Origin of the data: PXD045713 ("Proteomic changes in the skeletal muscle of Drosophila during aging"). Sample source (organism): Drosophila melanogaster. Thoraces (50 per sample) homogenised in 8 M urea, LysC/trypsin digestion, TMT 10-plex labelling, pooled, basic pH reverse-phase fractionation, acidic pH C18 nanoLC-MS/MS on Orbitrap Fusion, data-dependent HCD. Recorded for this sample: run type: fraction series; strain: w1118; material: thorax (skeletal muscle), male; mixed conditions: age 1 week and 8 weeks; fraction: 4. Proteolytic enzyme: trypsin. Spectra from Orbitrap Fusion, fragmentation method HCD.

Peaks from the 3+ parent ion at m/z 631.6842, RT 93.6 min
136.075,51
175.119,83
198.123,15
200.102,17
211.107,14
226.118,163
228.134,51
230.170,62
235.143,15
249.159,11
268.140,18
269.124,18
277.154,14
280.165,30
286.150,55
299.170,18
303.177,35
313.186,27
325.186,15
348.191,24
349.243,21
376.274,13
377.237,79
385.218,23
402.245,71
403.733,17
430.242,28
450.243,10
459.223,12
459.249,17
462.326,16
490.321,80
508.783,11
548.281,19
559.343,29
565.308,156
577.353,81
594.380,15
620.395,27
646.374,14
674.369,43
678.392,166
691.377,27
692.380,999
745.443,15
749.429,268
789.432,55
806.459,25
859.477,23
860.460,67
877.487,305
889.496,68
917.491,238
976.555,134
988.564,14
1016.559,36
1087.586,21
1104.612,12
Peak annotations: b4 (692.380), y7 (877.487), y6 (749.429), b6 (917.491), y5 (678.392), PQ internal (226.118), y4 (565.308), y8 (976.555), y1 (175.119), b3 (577.353), b2 (490.321), b1 (377.237), y3 (402.245), a6 (889.496), y7-NH3 (860.460), cleaved tag (230.170), b5 (789.432), y2-NH3 (286.150), QV internal (228.134), Y immonium (136.075), b4-H2O (674.369), b7 (1016.559), y2 (303.177), b3-H2O (559.343), QAL internal (313.186), ALY internal (348.191), y3-NH3 (385.218), y9-NH3 (1087.586), a1 (349.243), y4-NH3 (548.281), VQA internal (299.170), QA internal (200.102), a2 (462.326), PQV internal (325.186), PQ-CO internal (198.123), a7 (988.564), LY internal (277.154), y9 (1104.612), LY-CO internal (249.159)
Best match: [TMT6plex]-FLSDPQVQALYVQR - 0.99
Molecular formula: C84[13C]4H138N21[15N]O24 | Theoretical neutral mass: 1892.0359 Da | Precursor error: -2.7 ppm | Share of listed intensity explained: 91% | Backbone bonds with an ion: 13 of 13 | Order taken from the database: none